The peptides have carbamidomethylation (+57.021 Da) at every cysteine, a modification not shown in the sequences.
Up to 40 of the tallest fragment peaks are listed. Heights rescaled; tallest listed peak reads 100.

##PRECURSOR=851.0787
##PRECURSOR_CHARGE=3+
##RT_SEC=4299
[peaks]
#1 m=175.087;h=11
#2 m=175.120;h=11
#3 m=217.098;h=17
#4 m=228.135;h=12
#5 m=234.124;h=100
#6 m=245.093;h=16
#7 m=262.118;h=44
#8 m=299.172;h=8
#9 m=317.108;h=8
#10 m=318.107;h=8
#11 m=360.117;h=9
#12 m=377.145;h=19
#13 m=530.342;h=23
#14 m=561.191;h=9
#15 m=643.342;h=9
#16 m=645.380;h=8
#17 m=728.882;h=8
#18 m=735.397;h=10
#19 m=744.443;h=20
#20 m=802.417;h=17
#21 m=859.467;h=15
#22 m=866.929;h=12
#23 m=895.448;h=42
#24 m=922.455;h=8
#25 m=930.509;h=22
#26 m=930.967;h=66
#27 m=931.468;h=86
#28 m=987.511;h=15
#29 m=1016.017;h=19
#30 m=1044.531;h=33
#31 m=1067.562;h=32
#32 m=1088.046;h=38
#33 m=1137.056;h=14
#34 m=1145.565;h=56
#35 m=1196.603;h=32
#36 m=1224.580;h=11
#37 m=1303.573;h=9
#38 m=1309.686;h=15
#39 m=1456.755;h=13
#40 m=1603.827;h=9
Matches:
  NFDSGGIAGEFFIEHADVDNIRK (very strong)
Molecular formula: C113H167N31O37
Calculated mass: 2550.2139 Da
Error: +0.1 ppm
Backbone bonds with an ion: 16 of 22
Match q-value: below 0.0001
Protein: Uncharacterized protein (Esi_0176_0024, D8LGR0)
Matched peaks: 228.135 is int NI; 234.124 is a2; 245.093 is b2-NH3; 262.118 is b2; 299.172 is int GGIA; 317.108 is int DSGG; 360.117 is b3-NH3; 377.145 is b3; 530.342 is y4; 561.191 is b6-NH3; 728.882 is y12++; 744.443 is y6; 802.417 is y13++; 859.467 is y7; 895.448 is y15++; 922.455 is y16-NH3++; 930.509 is y8; 930.967 is y16++; 931.468 is y16++ isotope; 987.511 is y17++; 1016.017 is y18++; 1044.531 is y19++; 1067.562 is y9; 1088.046 is y20++; 1137.056 is y21-NH3++; 1145.565 is y21++; 1196.603 is y10; 1309.686 is y11; 1456.755 is y12; 1603.827 is y13

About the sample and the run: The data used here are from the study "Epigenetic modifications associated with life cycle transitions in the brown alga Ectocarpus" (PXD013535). Sample organism: Ectocarpus siliculosus. Histones acid-extracted from isolated nuclei, TCA-precipitated, separated on 14% SDS-PAGE; bands excised and digested with trypsin/LysC (or chymotrypsin, ArgC, elastase); nanoLC-MS/MS on Q Exactive HF-X or TripleTOF 6600, Mascot search. enzyme=trypsin. The instrument in this experiment was Q Exactive HF-X; ions were fragmented by HCD.